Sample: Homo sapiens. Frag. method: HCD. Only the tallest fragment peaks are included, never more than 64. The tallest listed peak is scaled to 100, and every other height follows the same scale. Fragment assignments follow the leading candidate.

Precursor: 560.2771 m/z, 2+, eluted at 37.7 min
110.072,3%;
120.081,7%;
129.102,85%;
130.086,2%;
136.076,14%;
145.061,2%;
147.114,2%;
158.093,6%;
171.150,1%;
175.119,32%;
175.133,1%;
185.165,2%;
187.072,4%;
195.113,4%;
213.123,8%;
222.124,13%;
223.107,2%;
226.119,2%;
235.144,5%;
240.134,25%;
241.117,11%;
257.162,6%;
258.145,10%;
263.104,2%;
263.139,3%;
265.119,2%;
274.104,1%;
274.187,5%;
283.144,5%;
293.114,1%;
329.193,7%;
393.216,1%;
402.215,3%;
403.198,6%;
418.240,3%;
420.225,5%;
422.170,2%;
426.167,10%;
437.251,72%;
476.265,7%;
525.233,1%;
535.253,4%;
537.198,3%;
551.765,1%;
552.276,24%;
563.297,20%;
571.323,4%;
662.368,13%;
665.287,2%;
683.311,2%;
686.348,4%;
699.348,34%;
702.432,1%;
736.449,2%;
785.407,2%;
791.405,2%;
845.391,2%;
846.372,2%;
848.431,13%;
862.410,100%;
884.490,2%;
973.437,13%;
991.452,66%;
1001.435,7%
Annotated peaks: 175.119 is y1, 274.187 is y2, 437.251 is y3, 552.276 is y4, 699.348 is y5, 862.410 is y6, 991.452 is y7, 258.145 is b2, 683.311 is b5, 846.372 is b6, 158.093 is y1-NH3, 257.162 is y2-NH3, 420.225 is y3-NH3, 535.253 is y4-NH3, 845.391 is y6-NH3, 973.437 is y7-H2O, 240.134 is b2-H2O, 241.117 is b2-NH3, 403.198 is b3-H2O, 665.287 is b5-H2O, 393.216 is a3, 551.765 is prec-NH3++, 235.144 is int YV-CO, 263.104 is int FD, 263.139 is int YV, 265.119 is int EY-CO, 293.114 is int EY, 426.167 is int YFD, 525.233 is int FDYV, 120.081 is imm(F), 136.076 is imm(Y)
Putative peptide: KEYFDYVR
Posterior probability: 99%
Alternative assignments: none in contention
PTMs: none
Elemental formula: C53H74N12O15
Theoretical neutral mass: 1118.5397 Da
Matched intensity: 67%
Backbone bonds with an ion: 7 of 7
Order taken from the database: none